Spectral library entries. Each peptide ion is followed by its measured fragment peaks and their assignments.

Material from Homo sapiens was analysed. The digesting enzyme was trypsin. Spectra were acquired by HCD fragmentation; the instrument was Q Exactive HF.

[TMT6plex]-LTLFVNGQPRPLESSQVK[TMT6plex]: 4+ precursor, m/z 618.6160
376.2758 [100] y1, 704.4543 [73] b4, 230.1703 [66] whole tag, 557.3863 [65] b3, 475.3443 [58] y2, 120.0810 [44] imm(F),
444.3020 [41] b2, 343.2542 [19] b1, 803.5227 [15] b5, 685.4036 [15] y10 2+, 671.3929 [14], 558.3088 [14],
586.3759 [13] y3-NH3, 676.4595 [12] a4, 254.1612 [11] int PR, 529.3912 [11] a3, 849.0221 [10], 315.2592 [10] a1,
603.4029 [9] y3, 742.5135 [9], 183.1129 [8], 725.4874 [8], 539.3757 [8] b3-H2O, 237.1347 [7],
183.1493 [7] int PL-CO, 784.4758 [7], 293.1996 [7], 216.0979 [7] int SQ, 847.9933 [6] b13 2+, 110.0717 [6],
175.1190 [6], 593.3408 [6] int PRPLE, 833.9958 [6], 513.3599 [6], 1070.6880 [5], 834.9637 [5] y13 2+,
426.2909 [5] b2-H2O, 400.2758 [5], 682.4807 [5], 877.5114 [5], 172.0716 [5] int NG, 1116.6473 [5] y8,
690.4346 [5] y4, 248.1807 [5], 769.4741 [5], 999.5684 [4], 1183.7732 [4], 211.1441 [4] int PL,
678.4042 [4] b10 2+, 416.3070 [4] a2, 921.0281 [4], 1102.6460 [4] b8, 271.1398 [4] int VNG, 176.1597 [4],
429.2659 [4], 676.8912 [4] y10-NH3 2+, 301.2073 [4], 371.7609 [4], 173.1498 [4], 375.2726 [4],
784.4309 [4], 340.1868 [4] int PLE, 917.5659 [4] b6, 777.4661 [4] y5
Probability correct: 0.99

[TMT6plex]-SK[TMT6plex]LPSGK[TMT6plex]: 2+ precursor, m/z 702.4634
230.1703 [100] whole tag, 1246.7926 [46], 617.3822 [35] y4, 1245.7922 [29], 1248.8031 [28], 674.4603 [24] b2,
787.5443 [19] b3, 110.0716 [17], 759.5499 [14] a3, 317.2022 [13] b1, 1087.7220 [12] y6, 376.2758 [11] y1,
1174.7543 [11], 646.4650 [11] a2, 209.1268 [11], 188.1597 [10], 230.1765 [9], 544.3652 [8] y6 2+,
186.1531 [8], 930.5981 [8], 289.2072 [7] a1, 730.4666 [7] y5, 176.1597 [7], 159.1331 [7],
173.1497 [6], 209.1399 [5], 473.2560 [5], 209.1446 [5], 175.1565 [5], 156.1231 [5],
433.2973 [5] y2, 586.3766 [5], 1230.7902 [4], 523.8345 [4], 1228.7808 [4], 175.1191 [4],
693.4575 [4] p-H2O 2+, 229.1670 [4], 209.1343 [4], 765.3630 [4], 932.6082 [4], 1028.6530 [4] b6,
120.0812 [4], 501.2863 [3], 247.1967 [3], 520.3288 [3] y3, 929.5952 [3], 209.1489 [3],
487.2713 [3], 158.1363 [3], 630.4183 [3], 157.1327 [3], 632.4284 [3], 273.2122 [3],
895.4069 [3], 1000.6538 [3] a6, 623.4004 [3], 1093.6877 [3], 358.2284 [3], 185.1276 [2],
625.4043 [2], 790.5529 [2], 344.2131 [2], 1089.6653 [2]
Probability correct: 0.98

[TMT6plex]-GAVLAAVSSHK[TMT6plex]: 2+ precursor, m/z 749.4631
230.1703 [100] whole tag, 457.2970 [86] b3, 358.2285 [75] b2, 712.4552 [72] b6, 376.2758 [70] y1, 641.4185 [65] b5,
570.3814 [59] b4, 687.3988 [38] y4, 513.3348 [37] y2, 110.0716 [35] imm(H), 429.3022 [31] a3, 811.5228 [30] b7,
1340.7909 [30], 600.3672 [29] y3, 928.5414 [28] y7, 330.2338 [27] a2, 1343.7975 [23], 786.4662 [23] y5,
287.1918 [22] b1, 1041.6241 [21] y8, 209.2244 [20], 857.5031 [20] y6, 248.1808 [17], 230.1766 [17],
898.5563 [16] b8, 967.5785 [15] b9-H2O, 1339.7875 [14], 188.1597 [8], 120.0810 [8], 1140.6927 [8] y9,
613.4233 [7] a5, 880.5461 [7] b8-H2O, 186.1530 [6], 542.3866 [6] a4, 173.1498 [6], 209.2356 [6],
209.2310 [6], 684.4597 [6] a6, 669.3875 [5] y4-H2O, 1268.7517 [5], 708.4304 [5], 176.1599 [5],
209.2400 [5], 1257.7198 [5], 456.3131 [5], 259.1970 [5] a1, 209.2178 [5], 248.1871 [5],
740.4568 [5] p-H2O 2+, 672.4027 [4], 155.1262 [4], 329.2451 [4], 526.3925 [4], 1104.6373 [4] b10-H2O,
225.0984 [4] int SH, 229.1670 [4], 717.4404 [4], 582.3566 [4] y3-H2O, 158.1359 [4], 124.9081 [4],
670.8993 [4], 783.5289 [4] a7, 138.0551 [3], 985.5887 [3] b9
Probability correct: 0.99